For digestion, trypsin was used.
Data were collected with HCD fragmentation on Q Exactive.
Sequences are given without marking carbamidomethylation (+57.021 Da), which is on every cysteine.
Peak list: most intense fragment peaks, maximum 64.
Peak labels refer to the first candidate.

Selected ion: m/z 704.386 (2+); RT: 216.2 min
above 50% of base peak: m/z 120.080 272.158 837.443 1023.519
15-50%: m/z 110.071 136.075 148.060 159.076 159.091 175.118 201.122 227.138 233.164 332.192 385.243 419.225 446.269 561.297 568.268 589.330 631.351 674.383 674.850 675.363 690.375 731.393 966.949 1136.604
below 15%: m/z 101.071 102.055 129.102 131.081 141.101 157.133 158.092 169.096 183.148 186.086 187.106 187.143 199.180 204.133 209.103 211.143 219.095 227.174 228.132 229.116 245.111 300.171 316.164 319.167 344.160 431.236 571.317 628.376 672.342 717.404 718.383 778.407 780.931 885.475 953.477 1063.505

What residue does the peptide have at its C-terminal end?
Residue: lysine (K).

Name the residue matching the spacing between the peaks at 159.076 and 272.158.
The observed gap, 113.082, agrees with the residue mass of leucine or isoleucine (L/I), 113.084.

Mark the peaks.
204.133	y2 +GK
332.192	y4 +GA
419.225	y5 +S
589.330	y7 +GL
690.375	y8 +T
837.443	y9 +F
1023.519	y10 +W
1136.604	y11 +L
159.076	b2 +SA
272.158	b3 +I
385.243	b4 +L
571.317	b5 +W
718.383	b6 +F
129.102	y1-H2O
187.106	y2-NH3
131.081	a2
186.086	int GAG
199.180	int IL-CO
201.122	int LS
227.174	int IL
300.171	int LW
120.080	imm(F)
159.091	imm(W)

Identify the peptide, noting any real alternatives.
SAILWFTGLSGAGK
Reliability: confident, 99%
Runners-up: nothing close

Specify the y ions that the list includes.
y2, y4, y5, y7, y8, y9, y10 and y11.